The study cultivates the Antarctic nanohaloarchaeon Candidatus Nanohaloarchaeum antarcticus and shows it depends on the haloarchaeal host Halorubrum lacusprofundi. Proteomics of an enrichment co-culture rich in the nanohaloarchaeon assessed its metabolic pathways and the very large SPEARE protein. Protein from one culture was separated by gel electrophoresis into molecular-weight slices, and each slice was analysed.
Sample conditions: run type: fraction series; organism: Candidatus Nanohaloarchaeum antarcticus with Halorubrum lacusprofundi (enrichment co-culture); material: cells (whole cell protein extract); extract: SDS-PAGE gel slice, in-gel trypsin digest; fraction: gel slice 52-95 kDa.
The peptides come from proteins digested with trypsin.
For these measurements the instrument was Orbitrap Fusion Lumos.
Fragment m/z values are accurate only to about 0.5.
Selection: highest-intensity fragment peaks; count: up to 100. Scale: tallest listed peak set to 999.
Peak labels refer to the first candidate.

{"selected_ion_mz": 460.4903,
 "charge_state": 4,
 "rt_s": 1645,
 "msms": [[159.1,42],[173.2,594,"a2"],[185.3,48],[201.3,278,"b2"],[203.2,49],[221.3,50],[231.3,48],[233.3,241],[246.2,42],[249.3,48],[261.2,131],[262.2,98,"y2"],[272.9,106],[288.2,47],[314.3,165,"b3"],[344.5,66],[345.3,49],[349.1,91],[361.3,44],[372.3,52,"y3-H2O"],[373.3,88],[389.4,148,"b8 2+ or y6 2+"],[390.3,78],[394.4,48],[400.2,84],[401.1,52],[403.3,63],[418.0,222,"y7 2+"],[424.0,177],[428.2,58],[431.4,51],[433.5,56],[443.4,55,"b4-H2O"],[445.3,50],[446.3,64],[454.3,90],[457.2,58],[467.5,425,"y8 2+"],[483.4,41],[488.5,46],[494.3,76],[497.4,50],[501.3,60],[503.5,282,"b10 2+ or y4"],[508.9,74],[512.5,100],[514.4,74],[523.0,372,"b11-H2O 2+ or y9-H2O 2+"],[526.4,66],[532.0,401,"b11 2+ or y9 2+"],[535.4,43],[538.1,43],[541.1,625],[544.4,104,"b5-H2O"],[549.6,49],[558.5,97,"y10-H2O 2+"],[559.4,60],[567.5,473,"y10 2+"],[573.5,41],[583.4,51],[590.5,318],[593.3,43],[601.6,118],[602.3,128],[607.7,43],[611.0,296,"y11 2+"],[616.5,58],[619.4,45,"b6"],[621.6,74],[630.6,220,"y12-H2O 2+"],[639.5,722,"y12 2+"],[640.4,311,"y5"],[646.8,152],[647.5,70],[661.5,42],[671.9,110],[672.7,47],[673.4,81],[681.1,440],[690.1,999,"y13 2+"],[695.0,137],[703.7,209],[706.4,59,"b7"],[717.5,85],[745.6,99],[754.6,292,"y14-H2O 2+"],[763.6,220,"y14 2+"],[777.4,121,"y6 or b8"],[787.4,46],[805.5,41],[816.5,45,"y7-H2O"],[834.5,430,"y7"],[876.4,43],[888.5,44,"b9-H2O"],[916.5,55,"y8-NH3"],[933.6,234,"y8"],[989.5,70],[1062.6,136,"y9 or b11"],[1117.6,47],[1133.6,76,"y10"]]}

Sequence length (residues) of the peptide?
17 residues long.

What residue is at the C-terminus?
Lysine, written K.

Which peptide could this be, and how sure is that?
TVLFTGSAEVGHHIQDK - 99%